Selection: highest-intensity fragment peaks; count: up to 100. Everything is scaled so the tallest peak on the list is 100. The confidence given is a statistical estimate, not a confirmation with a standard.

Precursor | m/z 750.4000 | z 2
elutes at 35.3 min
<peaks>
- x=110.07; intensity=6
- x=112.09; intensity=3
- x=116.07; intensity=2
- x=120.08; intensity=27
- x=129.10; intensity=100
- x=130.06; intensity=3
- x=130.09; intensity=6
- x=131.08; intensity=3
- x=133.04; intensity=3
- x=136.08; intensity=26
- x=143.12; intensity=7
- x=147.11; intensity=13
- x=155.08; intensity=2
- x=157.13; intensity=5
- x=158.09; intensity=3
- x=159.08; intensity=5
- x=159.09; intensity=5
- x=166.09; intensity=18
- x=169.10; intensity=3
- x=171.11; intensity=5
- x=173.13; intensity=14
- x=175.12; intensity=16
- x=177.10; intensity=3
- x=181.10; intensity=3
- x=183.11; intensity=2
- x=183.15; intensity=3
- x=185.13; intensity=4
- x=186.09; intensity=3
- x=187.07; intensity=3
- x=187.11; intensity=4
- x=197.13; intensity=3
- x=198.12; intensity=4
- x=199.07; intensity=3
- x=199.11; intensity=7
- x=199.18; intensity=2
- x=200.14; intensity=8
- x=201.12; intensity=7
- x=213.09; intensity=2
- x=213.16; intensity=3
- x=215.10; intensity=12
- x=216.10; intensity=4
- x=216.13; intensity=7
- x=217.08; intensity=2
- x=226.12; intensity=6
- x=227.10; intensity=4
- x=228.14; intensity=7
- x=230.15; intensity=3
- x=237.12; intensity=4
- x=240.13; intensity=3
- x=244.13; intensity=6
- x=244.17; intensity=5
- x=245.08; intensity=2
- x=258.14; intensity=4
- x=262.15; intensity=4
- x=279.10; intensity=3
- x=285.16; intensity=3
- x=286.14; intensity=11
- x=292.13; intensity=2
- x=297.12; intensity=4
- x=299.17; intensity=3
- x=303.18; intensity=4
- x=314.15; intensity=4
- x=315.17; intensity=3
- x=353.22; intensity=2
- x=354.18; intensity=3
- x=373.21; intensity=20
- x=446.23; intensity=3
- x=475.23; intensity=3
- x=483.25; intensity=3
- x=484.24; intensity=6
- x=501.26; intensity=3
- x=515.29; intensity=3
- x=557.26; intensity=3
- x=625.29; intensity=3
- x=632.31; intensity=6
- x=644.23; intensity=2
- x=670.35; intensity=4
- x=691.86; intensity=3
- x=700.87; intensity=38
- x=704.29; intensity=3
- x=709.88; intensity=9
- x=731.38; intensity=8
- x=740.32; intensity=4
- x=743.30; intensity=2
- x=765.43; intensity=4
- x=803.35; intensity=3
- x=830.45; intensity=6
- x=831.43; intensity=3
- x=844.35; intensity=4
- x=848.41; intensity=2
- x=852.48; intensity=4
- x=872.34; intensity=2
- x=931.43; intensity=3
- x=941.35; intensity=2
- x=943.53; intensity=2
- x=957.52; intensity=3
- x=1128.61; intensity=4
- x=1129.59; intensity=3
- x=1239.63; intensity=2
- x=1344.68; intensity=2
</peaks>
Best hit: unidentified

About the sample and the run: This sample is of Homo sapiens origin. Conditions of this sample: strain: HBLAK; material: cultured cells; genotype: empty vector control; health: benign urothelial; medium: CnT-Prime epithelial culture medium. Digest: trypsin. Run on Q Exactive, fragmented with HCD.